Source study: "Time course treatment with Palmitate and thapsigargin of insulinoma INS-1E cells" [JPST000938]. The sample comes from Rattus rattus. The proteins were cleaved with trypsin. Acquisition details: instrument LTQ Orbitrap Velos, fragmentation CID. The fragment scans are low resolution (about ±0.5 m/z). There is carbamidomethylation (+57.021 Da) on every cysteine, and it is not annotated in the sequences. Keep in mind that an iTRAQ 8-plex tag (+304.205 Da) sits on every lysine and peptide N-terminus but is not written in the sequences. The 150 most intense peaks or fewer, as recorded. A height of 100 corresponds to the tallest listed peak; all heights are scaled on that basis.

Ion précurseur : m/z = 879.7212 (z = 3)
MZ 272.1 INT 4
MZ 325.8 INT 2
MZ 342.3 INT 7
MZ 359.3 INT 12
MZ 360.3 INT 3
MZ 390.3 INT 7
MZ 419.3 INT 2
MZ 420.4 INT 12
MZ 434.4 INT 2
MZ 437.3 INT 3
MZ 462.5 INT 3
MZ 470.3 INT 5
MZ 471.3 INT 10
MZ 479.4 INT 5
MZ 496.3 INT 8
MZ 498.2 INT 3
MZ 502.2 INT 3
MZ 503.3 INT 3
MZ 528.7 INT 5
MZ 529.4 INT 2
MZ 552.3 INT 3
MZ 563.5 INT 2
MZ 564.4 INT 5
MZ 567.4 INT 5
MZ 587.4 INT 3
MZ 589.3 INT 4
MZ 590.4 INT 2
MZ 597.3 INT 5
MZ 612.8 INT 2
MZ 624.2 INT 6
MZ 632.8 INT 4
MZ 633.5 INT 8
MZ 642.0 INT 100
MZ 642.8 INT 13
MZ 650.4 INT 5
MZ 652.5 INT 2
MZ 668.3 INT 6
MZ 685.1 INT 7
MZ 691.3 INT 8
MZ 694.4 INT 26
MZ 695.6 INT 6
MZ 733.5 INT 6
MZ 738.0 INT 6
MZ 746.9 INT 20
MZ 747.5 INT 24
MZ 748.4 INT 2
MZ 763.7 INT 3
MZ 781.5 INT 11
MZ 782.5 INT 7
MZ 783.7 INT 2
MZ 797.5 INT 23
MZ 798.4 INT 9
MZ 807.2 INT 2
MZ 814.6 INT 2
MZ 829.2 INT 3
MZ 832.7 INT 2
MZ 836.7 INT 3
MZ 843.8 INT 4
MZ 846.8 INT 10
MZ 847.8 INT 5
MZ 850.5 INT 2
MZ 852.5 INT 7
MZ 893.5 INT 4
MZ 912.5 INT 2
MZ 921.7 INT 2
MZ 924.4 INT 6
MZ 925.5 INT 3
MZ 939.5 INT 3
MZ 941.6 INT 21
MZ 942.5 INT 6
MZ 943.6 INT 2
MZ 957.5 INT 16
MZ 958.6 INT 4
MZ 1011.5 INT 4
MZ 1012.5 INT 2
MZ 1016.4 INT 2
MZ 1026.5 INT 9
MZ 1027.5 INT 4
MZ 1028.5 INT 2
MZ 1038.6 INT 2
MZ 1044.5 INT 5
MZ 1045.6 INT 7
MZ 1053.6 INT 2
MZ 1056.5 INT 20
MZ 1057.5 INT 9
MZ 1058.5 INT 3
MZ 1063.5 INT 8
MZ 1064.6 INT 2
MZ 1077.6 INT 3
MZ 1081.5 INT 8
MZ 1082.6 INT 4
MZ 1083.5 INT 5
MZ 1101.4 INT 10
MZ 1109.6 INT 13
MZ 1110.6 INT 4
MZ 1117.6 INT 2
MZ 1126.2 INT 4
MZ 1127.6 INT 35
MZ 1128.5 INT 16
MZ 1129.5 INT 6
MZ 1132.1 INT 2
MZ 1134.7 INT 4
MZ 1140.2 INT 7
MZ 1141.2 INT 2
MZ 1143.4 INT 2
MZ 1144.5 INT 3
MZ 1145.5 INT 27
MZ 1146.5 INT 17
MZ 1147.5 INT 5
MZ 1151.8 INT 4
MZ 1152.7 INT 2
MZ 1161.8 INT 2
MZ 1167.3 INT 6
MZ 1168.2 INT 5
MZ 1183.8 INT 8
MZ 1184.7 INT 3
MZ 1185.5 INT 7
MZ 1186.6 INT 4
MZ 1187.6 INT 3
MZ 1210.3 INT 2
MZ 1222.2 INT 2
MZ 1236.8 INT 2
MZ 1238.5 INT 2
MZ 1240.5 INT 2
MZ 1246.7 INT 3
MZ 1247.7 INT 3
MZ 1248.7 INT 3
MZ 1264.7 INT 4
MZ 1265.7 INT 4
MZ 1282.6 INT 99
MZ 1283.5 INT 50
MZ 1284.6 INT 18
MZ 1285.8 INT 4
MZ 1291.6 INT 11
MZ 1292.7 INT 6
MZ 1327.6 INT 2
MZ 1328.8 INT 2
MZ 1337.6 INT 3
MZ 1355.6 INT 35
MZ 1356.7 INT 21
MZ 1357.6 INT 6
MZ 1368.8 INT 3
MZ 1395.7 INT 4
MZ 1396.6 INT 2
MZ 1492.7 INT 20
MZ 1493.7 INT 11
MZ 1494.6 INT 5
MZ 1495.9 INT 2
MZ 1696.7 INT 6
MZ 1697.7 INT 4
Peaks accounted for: y2 272.1; y3 359.3; y4 496.3; y5 597.3; y6 694.4; y7 781.5; y8 941.6; y8^2+ 471.3; y9 1056.5; y10 1185.5; y11 1282.6; y11^2+ 642.0; y12 1395.7; y13 1492.7; y13^2+ 746.9; y19^2+ 1109.6; b1 420.4; b2 567.4; b3 668.3; b5 957.5; b6 1044.5; b7 1145.5; b9 1355.6; b3-18 650.4; b6-18 1026.5; b7-18 1127.6; b4 or y14^2+ 797.5; y3 M+1 360.3; y6 M+1 695.6; y8 M+1 942.5; b5 M+1 958.6; b6-18 M+1 1027.5; y9 M+1 1057.5; b7-18 M+1 1128.5; b7 M+1 1146.5; y10 M+1 1186.6; y11 M+1 1283.5; b9 M+1 1356.7; y12 M+1 1396.6; y13 M+1 1493.7
Peptide matches:
1. DM(+15.99)TECSTPLPEDCSPTHSPR, probability 0.99
Elemental formula: C99[13C]7H169N30[15N]O41S3 | Theoretical neutral mass: 2636.1460 Da | Intensity explained: 60% | Protein: A-kinase anchor protein 13 (Akap13, F1M3G7) | Residues: 2332-2351 | Observed mass: 2636.142 Da